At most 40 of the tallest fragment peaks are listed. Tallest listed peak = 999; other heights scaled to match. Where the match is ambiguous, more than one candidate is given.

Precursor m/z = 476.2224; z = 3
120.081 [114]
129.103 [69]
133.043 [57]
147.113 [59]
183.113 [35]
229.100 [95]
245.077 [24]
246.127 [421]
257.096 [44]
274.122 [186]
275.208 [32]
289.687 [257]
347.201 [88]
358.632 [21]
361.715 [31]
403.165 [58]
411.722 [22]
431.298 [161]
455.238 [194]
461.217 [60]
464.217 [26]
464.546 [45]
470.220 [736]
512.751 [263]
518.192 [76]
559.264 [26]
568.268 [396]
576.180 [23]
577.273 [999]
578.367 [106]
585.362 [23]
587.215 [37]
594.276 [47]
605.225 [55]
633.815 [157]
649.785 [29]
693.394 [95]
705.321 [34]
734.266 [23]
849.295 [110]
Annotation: 577.273 -> y10++, 470.220 -> precursor-H2O+++, 246.127 -> a2+, 568.268 -> y10-H2O++, 512.751 -> y9++, 289.687 -> y5++, 455.238 -> y8++, 274.122 -> b2+, 431.298 -> y4+, 633.815 -> y11++, 120.081 -> F immonium, 849.295 -> b7+, 578.367 -> y5+, 693.394 -> y6+, 347.201 -> y6++, 518.192 -> b4+, 129.103 -> y1-H2O+, 147.113 -> y1+, 403.165 -> b3+, 133.043 -> a1+, 605.225 -> b5+, 587.215 -> b5-H2O+, 275.208 -> y2+, 245.077 -> internal-ED, 734.266 -> b6+, 411.722 -> y7++
Putative peptide: C[Carbamidomethyl]LEDSEDFGVKK
Estimated confidence: very strong, 99%
Close rivals: none close
Mods: carbamidomethylation on C1 | Formula: C60H95N15O23S | Theoretical neutral mass: 1425.6446 Da | Mass error: +0.5 ppm | Backbone bonds with an ion: 10 of 11 | Precursor neutral mass: 1425.645 Da | Order not shown by the fragments: G9-V10

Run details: The sample: run type: standard. Fragmented using HCD. No biological sample was used; the peptides were synthesised.